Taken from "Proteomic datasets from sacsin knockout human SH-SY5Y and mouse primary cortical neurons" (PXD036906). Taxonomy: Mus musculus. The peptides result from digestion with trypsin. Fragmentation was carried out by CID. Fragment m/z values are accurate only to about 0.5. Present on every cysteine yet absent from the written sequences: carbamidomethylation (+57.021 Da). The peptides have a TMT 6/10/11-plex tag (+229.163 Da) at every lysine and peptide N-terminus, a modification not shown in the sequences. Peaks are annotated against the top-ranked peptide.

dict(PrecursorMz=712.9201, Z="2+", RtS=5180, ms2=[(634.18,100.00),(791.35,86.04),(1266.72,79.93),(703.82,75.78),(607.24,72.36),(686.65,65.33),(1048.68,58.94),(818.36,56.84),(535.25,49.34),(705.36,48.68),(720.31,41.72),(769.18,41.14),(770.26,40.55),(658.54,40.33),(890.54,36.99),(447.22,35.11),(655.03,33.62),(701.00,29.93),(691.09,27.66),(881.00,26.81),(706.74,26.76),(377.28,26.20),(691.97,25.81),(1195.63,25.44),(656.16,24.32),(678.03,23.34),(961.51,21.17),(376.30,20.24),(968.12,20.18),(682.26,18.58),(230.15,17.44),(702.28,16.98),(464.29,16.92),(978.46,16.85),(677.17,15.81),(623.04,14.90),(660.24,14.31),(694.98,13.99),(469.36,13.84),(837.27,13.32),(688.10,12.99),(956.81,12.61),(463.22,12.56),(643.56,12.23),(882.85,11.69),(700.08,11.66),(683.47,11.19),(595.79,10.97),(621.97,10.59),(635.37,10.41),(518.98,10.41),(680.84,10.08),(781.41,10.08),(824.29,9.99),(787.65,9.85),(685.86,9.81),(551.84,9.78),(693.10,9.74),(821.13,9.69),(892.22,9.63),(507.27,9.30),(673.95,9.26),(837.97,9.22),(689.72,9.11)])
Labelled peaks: 447.22 y2, 607.24 y3, 720.31 y4, 791.35 y5, 890.54 y6, 961.51 y7, 1048.68 y8, 377.28 b1, 464.29 b2, 535.25 b3, 634.18 b4, 705.36 b5, 818.36 b6, 978.46 b7, 507.27 a3, 703.82 precursor-H2O^2, 635.37 b4 isotope
Best hit: FSAVALCKA
P(correct): 99%
Modified residues: only the fixed ones
Precursor mass error: -0.5 ppm
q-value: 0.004
From protein: Ubiquitin carboxyl-terminal hydrolase isozyme L1 (Uchl1, Q9R0P9)
Position in protein: 214-222
Protein's organism: Mus musculus
Termini: one end was not made by the enzyme